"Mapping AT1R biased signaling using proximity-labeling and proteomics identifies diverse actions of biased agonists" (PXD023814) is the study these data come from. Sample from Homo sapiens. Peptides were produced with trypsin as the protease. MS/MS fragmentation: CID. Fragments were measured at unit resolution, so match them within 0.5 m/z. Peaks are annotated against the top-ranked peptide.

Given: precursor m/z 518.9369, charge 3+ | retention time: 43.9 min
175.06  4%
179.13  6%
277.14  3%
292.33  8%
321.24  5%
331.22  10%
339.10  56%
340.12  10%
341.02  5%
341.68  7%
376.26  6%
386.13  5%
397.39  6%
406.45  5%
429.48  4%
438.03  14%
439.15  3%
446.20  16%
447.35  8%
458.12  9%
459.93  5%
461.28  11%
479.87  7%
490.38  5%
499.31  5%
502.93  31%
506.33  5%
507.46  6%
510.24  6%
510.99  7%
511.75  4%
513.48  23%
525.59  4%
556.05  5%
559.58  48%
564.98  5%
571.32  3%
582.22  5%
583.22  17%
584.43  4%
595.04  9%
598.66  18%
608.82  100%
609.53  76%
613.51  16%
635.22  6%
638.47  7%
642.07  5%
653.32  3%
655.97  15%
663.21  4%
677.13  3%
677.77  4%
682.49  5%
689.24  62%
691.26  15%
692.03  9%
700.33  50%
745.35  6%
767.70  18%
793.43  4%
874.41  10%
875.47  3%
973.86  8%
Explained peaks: 179.13: y1+; 339.10: y2+; 397.39: b5++; 438.03: y3+; 439.15: y3+ iso1; 446.20: b6++; 502.93: b7++; 559.58: b8++; 608.82: b9++; 689.24: b10++; 793.43: b5+
Match: [TMT6plex]-AHEILPNLVC[Carbamidomethyl]C[Carbamidomethyl], probability 0.99
Formula: C64[13C]4H112N17[15N]O19S2 | Calculated monoisotopic mass: 1553.7897 Da | Intensity explained: 41% | Cleavages seen: 6 of 10 | From protein: T-complex protein 1 subunit theta (CCT8, P50990) | Protein's organism: Homo sapiens | Observed mass: 1553.789 Da | Termini: one end was not made by the enzyme | Order taken from the database: A1-L5